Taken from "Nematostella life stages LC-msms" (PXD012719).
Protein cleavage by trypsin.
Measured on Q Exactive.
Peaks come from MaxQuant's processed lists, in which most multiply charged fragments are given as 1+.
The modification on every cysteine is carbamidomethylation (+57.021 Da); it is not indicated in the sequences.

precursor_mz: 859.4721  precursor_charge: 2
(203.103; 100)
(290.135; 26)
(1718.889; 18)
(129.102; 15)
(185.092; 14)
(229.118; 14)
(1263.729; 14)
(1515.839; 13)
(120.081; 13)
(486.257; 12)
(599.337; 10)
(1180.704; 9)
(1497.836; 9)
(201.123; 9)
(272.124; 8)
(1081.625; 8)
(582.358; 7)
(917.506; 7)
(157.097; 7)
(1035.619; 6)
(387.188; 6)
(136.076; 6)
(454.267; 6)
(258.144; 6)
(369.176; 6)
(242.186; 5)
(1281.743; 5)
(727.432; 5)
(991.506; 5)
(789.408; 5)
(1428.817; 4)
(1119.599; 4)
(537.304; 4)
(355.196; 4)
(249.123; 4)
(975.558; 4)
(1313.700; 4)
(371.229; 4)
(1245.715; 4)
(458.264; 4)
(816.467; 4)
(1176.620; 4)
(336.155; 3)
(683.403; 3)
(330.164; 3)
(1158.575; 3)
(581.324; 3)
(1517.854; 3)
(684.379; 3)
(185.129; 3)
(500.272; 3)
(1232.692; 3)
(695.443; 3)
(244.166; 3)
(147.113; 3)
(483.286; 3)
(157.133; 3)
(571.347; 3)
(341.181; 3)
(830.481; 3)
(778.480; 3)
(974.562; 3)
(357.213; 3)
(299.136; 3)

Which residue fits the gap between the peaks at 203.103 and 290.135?
A difference of 87.032 is observed; it matches serine (S), residue mass 87.032.

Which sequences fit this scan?
VETGVLKPGTVVTFSPS, probability 99%

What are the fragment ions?
immonium F: 120.081
int(GV-CO): 129.102
int(GV): 157.097
y2-H2O: 185.092
a2: 201.123
y2: 203.103
b2: 229.118
int(LK): 242.186
int(TF): 249.123
int(TGV): 258.144
y3-H2O: 272.124
y3: 290.135
b3: 330.164
int(TFS): 336.155
int(PGTV): 355.196
int(GTVV): 357.213
b4-H2O: 369.176
int(TGVL): 371.229
b4: 387.188
int(PGTVV): 454.267
a5: 458.264
b5: 486.257
a6: 571.347
b6-H2O: 581.324
b6: 599.337
b7: 727.432
y10: 991.506
b11: 1081.625
y11: 1119.599
b12: 1180.704
y12: 1232.692
b13-H2O: 1263.729
b13: 1281.743
b14: 1428.817
b15-H2O: 1497.836
b15: 1515.839

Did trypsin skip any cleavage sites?
Count: 0.

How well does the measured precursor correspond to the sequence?
Theoretical m/z 859.4722; mass error -0.1 ppm.